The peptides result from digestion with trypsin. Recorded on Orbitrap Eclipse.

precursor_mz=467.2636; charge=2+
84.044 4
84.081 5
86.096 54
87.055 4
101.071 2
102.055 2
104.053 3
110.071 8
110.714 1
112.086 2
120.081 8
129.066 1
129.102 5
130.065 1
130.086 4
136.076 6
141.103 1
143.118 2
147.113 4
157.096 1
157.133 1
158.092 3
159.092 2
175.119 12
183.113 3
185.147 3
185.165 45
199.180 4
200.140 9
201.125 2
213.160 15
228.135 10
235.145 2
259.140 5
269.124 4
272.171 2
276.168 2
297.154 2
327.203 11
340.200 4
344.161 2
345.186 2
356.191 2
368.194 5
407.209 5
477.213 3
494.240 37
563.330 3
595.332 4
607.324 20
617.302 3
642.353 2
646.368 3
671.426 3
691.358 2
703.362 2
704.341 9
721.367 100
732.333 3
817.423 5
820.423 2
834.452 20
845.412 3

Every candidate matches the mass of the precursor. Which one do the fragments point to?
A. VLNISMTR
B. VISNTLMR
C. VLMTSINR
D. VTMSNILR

Candidate A, VLNISMTR.

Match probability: 99%
Matched peaks: 175.119 = y1 +R, 276.168 = y2 +T, 407.209 = y3 +M, 494.240 = y4 +S, 607.324 = y5 +I, 721.367 = y6 +N, 834.452 = y7 +L, 213.160 = b2 +VL, 327.203 = b3 +N, 158.092 = y1-17, 259.140 = y2-17, 477.213 = y4-17, 703.362 = y6-18, 704.341 = y6-17, 817.423 = y7-17, 185.165 = a2, 183.113 = internal-IS-18, 200.140 = internal-LN-28, 201.125 = internal-IS, 228.135 = internal-LN, 86.096 = immonium L/I, 87.055 = immonium N, 104.053 = immonium M, 112.086 = immonium R-17